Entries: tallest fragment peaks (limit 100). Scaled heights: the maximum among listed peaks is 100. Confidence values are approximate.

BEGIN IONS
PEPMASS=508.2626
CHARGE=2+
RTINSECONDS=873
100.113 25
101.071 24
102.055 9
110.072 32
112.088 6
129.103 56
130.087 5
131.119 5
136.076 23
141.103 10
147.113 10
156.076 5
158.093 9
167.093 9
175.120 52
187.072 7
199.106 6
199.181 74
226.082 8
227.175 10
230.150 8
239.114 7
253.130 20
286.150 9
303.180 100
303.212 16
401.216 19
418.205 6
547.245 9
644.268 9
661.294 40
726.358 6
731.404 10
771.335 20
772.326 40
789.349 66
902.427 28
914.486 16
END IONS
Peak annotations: {"y2": 303.180, "a2": 199.181, "y6": 789.349, "y1": 175.120, "y5": 661.294, "y6-NH3": 772.326, "y7": 902.427, "imm. Q": 101.071, "y6-H2O": 771.335, "b2": 227.175, "y1-NH3": 158.093, "y4": 547.245, "y2-NH3": 286.150, "y5-NH3": 644.268, "imm. E": 102.055, "imm. R-NH3": 112.088, "y3": 418.205}
Proposed peptides: {"ILQNEDQR": 0.99}
Formula: C41H70N14O16; Monoisotopic mass: 1014.5094 Da; Precursor error: +1.2 ppm; Cleavages seen: 7 of 7; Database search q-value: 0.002; Neutral mass: 1014.511 Da; Termini: one end was not made by the enzyme; Order taken from the database: none

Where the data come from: Proteins were subjected to digestion with trypsin. Tandem mass spectra were obtained on Q Exactive HF by means of HCD fragmentation.